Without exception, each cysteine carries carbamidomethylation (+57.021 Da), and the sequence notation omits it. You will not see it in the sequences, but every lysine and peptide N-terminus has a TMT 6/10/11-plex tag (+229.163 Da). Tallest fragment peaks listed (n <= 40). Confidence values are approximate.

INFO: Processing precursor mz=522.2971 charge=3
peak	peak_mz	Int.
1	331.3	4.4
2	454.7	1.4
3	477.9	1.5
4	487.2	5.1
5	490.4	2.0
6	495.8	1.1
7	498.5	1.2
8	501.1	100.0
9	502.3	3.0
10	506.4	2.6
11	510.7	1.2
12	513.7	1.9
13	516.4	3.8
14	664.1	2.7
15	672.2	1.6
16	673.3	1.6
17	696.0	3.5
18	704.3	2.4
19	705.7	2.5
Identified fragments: parent-H2O+++ = 516.4, b8++ = 696.0
Putative peptide: ELLM(+15.99)GDKER
Confidence: 0.90
Not ruled out: -
Modifications: oxidation on M4
Mass error: -0.1 ppm
Bond coverage: 1 of 8
From protein: Transforming growth factor-beta receptor-associated protein 1 (TGFBRAP1, Q8WUH2)
Position in protein: 16-24
Taxon: Homo sapiens
Observed mass: 1563.869 Da

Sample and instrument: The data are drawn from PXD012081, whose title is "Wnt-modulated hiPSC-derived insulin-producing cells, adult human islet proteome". The sample was taken from Homo sapiens. For digestion, trypsin was used. Spectra were recorded on Orbitrap Fusion using CID fragmentation. Fragments were measured at unit resolution, so match them within 0.5 m/z.